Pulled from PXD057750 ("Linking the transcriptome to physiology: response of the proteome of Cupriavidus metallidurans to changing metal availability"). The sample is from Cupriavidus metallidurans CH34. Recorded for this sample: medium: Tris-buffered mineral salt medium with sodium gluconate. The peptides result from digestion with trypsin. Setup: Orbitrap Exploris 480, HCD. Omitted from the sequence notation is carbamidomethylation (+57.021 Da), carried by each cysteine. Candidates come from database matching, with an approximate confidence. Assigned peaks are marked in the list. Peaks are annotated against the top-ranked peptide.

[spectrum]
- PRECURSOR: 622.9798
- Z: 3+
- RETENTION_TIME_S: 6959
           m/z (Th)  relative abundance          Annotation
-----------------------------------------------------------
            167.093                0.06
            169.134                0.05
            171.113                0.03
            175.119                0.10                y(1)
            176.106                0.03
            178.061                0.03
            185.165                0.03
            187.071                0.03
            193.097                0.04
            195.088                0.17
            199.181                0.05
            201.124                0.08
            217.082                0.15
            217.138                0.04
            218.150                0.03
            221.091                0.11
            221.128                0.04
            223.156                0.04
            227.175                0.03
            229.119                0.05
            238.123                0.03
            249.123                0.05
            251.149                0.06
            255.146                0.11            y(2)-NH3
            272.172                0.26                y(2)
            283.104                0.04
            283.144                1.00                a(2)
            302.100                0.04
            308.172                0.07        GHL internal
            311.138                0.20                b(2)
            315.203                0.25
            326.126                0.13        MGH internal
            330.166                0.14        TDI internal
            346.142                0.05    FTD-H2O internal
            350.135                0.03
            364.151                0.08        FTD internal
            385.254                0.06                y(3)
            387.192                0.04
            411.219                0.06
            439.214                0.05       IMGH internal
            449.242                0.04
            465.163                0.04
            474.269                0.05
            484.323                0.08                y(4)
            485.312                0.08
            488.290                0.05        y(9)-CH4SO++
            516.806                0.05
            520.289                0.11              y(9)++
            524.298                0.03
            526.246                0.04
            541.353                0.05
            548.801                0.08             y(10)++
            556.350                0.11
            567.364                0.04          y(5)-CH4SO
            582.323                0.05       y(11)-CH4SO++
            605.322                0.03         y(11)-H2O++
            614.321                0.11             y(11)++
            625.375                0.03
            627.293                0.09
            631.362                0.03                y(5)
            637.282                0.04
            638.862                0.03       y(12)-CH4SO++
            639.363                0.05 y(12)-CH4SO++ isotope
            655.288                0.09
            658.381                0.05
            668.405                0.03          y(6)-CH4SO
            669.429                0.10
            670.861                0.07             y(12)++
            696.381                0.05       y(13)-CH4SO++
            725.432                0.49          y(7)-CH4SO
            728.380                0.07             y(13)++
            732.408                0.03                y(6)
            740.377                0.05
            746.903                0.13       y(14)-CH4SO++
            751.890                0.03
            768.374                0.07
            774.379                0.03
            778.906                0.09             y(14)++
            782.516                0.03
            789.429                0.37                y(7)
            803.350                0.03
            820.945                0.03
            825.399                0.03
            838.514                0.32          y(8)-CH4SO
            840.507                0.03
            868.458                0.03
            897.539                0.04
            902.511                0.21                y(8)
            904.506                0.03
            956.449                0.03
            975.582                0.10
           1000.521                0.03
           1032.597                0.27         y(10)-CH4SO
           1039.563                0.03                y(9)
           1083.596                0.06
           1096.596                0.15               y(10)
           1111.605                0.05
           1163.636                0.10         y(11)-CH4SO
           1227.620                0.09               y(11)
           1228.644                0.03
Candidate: YFTDIMGHLGTM(+15.99)VIPR 99%
Modified residues: oxidation on M12
Monoisotopic mass: 1865.9168 Da
Precursor mass error: +0.4 ppm
Intensity explained: 62%
Bond coverage: 14 of 15
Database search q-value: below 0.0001
Protein match: Transcriptional regulator (GntR family) (Rmet_0833, Q1LQ57)
Position in protein: 195-210
Taxon: Cupriavidus metallidurans